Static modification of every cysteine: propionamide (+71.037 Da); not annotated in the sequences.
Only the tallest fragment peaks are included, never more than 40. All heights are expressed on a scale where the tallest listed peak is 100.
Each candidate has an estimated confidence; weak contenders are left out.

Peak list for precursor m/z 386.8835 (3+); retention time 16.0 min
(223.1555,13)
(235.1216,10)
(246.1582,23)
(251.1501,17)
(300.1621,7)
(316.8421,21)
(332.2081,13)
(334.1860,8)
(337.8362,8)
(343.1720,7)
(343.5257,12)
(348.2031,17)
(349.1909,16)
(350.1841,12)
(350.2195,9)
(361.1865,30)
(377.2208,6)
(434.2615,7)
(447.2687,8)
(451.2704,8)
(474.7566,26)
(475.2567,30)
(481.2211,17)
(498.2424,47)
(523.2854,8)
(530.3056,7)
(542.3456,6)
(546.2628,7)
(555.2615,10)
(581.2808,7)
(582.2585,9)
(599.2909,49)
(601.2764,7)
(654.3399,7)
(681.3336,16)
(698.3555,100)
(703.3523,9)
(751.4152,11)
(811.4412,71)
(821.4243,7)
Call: IPHLVTHDAR
Posterior probability: 99%
PTMs: none | Elemental formula: C51H83N17O14 | Calculated monoisotopic mass: 1157.6305 Da | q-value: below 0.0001 | Residues the ladder does not order: A9-R10
Peak assignments: internal-HL-CO = 223.1555, internal-PH = 235.1216, y2 = 246.1582, internal-HL = 251.1501, y3-H2O = 343.1720, b3 = 348.2031, y9(3+) = 349.1909, internal-HLV = 350.2195, y3 = 361.1865, internal-PHLV = 447.2687, internal-HLVT = 451.2704, y8(2+) = 474.7566, y8(2+) M+1 = 475.2567, y4-NH3 = 481.2211, y4 = 498.2424, y9(2+) = 523.2854, b5-H2O = 542.3456, y5-H2O = 581.2808, y5-NH3 = 582.2585, y5 = 599.2909, y6-NH3 = 681.3336, y6 = 698.3555, y7 = 811.4412

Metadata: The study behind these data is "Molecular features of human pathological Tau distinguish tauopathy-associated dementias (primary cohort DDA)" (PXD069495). Organism of origin: Homo sapiens. The sample: material: cerebral cortex; clinical group: chronic traumatic encephalopathy; extract: sarkosyl-insoluble fraction. Proteins were digested with trypsin. Spectrometer: timsTOF Pro.